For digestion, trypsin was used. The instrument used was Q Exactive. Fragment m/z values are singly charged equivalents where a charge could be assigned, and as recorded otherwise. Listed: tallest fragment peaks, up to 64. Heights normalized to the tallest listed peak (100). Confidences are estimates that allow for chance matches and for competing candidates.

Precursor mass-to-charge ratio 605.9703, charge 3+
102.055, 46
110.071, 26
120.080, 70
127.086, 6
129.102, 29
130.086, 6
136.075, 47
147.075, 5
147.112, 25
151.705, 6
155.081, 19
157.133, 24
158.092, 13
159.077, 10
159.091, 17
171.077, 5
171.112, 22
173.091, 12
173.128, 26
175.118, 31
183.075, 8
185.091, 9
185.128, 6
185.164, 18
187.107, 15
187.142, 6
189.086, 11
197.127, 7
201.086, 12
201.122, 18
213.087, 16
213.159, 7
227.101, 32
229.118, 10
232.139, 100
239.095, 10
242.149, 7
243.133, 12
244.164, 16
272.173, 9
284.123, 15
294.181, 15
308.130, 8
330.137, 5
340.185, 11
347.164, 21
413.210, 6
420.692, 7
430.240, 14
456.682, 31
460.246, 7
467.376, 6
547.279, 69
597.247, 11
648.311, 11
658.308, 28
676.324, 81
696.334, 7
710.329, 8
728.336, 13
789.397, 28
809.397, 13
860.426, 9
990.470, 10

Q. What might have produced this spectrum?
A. ETTGPEIVEAIESLDGR
Confidence in the match: 99%
Other possibilities: none

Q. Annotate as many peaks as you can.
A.
102.055	a1
127.086	internal GP-CO
155.081	internal GP
157.133	internal AI-CO
158.092	y1-NH3
159.077	internal TG
173.091	internal EA-CO
173.128	internal SL-CO
175.118	y1
183.075	internal EA-H2O
185.128	internal AI
185.164	internal IV-CO
201.086	internal EA
201.122	internal SL
213.087	b2-H2O
213.159	internal IV
227.101	internal PE
229.118	internal VE
232.139	y2
243.133	internal EI
284.123	internal GPE
330.137	y3-NH3
340.185	internal PEI
347.164	y3
460.246	y4
547.279	y5
597.247	b6-H2O
658.308	y6-H2O
676.324	y6
710.329	b7-H2O
728.336	b7
789.397	y7
809.397	b8-H2O
860.426	y8

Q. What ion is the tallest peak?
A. The peak at m/z 232.139 is the ion y2, which here means the last 2 residues (GR), charge 1+.